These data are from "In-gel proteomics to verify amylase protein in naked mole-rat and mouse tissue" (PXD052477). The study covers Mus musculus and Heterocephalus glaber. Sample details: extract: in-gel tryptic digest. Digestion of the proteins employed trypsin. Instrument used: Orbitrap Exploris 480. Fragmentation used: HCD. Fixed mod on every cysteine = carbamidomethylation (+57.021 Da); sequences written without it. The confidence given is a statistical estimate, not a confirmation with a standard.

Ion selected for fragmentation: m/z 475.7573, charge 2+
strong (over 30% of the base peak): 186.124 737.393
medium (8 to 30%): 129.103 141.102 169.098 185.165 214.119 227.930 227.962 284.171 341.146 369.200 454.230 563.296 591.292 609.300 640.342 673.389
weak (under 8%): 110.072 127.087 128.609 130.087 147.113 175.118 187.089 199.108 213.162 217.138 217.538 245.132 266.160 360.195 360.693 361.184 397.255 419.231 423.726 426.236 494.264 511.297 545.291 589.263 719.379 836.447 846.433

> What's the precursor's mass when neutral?
M = (m/z − 1.00728) × 2 = 949.500 Da.

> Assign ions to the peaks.
110.072 → Imm-H
129.103 → y1-H2O
130.087 → y1-NH3
147.113 → y1
186.124 → a2
214.119 → b2
266.160 → y2-H2O
284.171 → y2
341.146 → internal PEN
360.195 → y6-H2O 2+
369.200 → y6 2+
397.255 → y3
454.230 → internal PENL
511.297 → y4
591.292 → internal PENLH
640.342 → y5
719.379 → y6-H2O
737.393 → y6

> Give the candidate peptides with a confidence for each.
  NVPENLHK - near certain

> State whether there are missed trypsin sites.
Zero.

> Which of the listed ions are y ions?
y1, y2, y3, y4, y5 and y6.